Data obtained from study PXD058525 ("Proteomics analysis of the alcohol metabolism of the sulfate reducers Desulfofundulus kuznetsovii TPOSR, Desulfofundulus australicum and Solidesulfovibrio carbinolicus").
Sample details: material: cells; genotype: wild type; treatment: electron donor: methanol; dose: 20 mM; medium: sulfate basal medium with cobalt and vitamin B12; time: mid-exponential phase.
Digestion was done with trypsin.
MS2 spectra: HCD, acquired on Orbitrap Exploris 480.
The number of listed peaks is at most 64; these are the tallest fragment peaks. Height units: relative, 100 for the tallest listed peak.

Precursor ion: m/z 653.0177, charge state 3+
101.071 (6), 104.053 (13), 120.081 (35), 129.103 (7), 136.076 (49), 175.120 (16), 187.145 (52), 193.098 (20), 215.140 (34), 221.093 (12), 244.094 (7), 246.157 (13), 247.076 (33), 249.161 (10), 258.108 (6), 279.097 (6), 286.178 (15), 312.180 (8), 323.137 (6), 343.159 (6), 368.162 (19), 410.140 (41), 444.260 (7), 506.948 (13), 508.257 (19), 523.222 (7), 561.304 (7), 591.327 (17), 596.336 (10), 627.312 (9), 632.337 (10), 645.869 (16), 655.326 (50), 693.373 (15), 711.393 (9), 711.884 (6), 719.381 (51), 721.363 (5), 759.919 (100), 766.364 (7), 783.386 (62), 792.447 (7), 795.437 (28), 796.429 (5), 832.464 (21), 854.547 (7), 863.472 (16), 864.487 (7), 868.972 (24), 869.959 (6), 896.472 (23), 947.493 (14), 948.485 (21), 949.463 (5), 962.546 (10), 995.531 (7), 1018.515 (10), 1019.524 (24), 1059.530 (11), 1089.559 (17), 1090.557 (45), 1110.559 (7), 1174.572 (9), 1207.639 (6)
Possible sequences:
  GYFAPMVVVEGIRPEHR (90%)
Calculated monoisotopic mass: 1956.0040 Da | Intensity explained: 32% | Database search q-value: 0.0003 | Order taken from the database: G1-Y2, V8-E10, G11-E15
Annotated peaks: M immonium = 104.053, F immonium = 120.081, Y immonium = 136.076, y1+ = 175.120, a2+ = 193.098, b2+ = 221.093, y2+ = 312.180, b3+ = 368.162, y10++ = 596.336, y11++ = 645.869, y12++ = 711.393, y13++ = 759.919, b7+ = 766.364, y14++ = 795.437, y7+ = 864.487, y15++ = 868.972
Probably co-isolated: MDYLQFSVM(+15.99)R [z=2] - b2+ = 247.076, b3+ = 410.140, y4+ = 508.257, b4+ = 523.222, y5+ = 655.326, y6+ = 783.386, y7+ = 896.472, y8+ = 1059.530